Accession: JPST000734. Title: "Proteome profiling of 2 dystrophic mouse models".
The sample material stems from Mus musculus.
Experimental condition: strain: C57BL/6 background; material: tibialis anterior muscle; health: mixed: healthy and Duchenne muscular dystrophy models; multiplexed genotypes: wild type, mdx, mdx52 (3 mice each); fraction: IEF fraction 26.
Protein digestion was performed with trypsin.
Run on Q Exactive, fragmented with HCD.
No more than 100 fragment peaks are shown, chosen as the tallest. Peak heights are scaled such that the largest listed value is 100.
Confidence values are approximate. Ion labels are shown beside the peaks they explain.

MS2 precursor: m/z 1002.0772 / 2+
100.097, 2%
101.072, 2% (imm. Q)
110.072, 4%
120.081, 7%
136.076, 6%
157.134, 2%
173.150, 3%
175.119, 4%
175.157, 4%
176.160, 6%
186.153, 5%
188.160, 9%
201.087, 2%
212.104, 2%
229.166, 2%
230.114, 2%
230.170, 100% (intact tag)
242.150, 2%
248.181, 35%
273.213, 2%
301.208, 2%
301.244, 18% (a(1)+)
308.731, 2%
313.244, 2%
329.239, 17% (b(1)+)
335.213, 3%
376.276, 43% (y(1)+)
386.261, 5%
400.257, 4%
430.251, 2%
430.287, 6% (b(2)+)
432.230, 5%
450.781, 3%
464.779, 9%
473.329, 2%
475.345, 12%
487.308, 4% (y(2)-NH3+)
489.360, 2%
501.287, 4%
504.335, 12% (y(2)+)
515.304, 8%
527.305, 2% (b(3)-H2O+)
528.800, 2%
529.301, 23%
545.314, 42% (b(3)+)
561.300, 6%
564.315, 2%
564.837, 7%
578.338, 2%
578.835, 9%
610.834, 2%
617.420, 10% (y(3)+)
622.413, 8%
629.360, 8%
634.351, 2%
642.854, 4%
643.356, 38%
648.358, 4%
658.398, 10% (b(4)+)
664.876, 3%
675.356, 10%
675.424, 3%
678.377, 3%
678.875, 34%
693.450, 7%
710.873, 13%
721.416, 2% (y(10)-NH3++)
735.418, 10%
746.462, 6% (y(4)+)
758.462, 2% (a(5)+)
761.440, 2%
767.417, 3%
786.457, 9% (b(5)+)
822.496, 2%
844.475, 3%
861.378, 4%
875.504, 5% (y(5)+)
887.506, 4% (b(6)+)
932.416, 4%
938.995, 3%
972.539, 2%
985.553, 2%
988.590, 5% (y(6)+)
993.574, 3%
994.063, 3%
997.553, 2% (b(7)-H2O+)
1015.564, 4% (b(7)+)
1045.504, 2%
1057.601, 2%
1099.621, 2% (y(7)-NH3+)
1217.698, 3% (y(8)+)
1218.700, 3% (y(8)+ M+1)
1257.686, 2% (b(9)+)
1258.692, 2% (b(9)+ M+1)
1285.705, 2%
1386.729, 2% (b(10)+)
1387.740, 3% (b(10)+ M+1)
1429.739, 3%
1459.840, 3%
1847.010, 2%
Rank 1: [TMT6plex]-VTDLQTQLEELQK[TMT6plex] (prob. 0.99)
Monoisotopic mass: 2002.1352 Da
Precursor mass error: +2.3 ppm
Explained intensity: 44%
Bond coverage: 12 of 12
Observed mass: 2002.140 Da
Order taken from the database: none